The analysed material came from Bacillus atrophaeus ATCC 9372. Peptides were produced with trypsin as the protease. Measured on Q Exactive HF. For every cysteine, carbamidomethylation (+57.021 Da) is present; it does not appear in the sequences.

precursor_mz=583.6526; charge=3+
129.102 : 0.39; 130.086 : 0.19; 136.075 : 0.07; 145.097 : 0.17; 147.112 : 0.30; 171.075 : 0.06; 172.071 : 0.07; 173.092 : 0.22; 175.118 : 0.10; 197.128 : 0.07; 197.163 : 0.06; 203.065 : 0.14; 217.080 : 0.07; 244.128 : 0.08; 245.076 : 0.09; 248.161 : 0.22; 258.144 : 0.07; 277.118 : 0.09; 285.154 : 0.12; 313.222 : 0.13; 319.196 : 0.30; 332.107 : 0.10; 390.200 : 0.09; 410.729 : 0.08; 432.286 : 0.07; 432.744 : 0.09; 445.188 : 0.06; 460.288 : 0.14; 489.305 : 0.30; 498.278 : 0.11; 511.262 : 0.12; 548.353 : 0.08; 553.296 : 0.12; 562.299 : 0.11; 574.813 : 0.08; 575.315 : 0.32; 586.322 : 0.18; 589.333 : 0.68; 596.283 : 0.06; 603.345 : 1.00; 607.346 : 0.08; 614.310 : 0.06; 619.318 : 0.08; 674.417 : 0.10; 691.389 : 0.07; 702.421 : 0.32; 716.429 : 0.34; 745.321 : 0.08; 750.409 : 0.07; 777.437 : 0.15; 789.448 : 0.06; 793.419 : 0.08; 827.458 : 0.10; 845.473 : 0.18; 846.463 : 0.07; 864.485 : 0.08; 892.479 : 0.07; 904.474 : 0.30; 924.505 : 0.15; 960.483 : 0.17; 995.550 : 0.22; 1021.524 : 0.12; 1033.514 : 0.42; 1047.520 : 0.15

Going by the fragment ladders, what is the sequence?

The neutral mass calculated from the precursor m/z 583.6526 and charge 3+ is 1747.936 Da.

Reading the y ions from the C-terminus, with water plus a proton (19.018) as the start:
y1 147.112: +128.094 = K
y2 248.161: +101.049 = T
y3 319.196: +71.035 = A
y4 432.286: +113.090 = L/I
y5 489.305: +57.019 = G
y6 603.345: +114.040 = N
y7 716.429: +113.084 = L/I
y8 845.473: +129.044 = E
y9 960.483: +115.010 = D
y10 1047.520: +87.037 = S
From the last y ion to the whole peptide (MH+): 701.42 = residues left unassigned

The b ions, taken from the N-terminus, build up from a proton (1.007):
b? 313.222: +312.215 = a mass that would fit R + R
b? 460.288: +147.066 = F
b? 589.333: +129.045 = E
b? 702.421: +113.088 = L/I
b? 789.448: +87.027 = S
b? 904.474: +115.026 = D
b? 1033.514: +129.040 = E

These steps get as far as <gap 312.215>FELSDELNGLATK, leaving the gaps open. Mass does not tell L from I, so L stands for either.

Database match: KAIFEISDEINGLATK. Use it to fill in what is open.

KAI accounts for the 312.215 gap (calc. 312.216).
Calculated mass 1747.936 Da; observed 1747.936 Da.

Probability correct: 0.99
Peak identities: y1-H2O (129.102) | y1-NH3 (130.086) | int(AT-CO) (145.097) | y1 (147.112) | int(NG) (172.071) | int(AT) (173.092) | int(SD) (203.065) | int(DE-CO) (217.080) | int(DE) (245.076) | y2 (248.161) | int(FE) (277.118) | int(ING) (285.154) | b3 (313.222) | y3 (319.196) | int(SDE) (332.107) | int(IFE) (390.200) | y4 (432.286) | int(EISD) (445.188) | b4 (460.288) | y5 (489.305) | y6-NH3 (586.322) | b5 (589.333) | y6 (603.345) | a6 (674.417) | b6 (702.421) | y7 (716.429) | b7 (789.448) | b15-NH3 2+ (793.419) | y8-H2O (827.458) | y8 (845.473) | b8 (904.474) | y9 (960.483) | b9 (1033.514) | y10 (1047.520)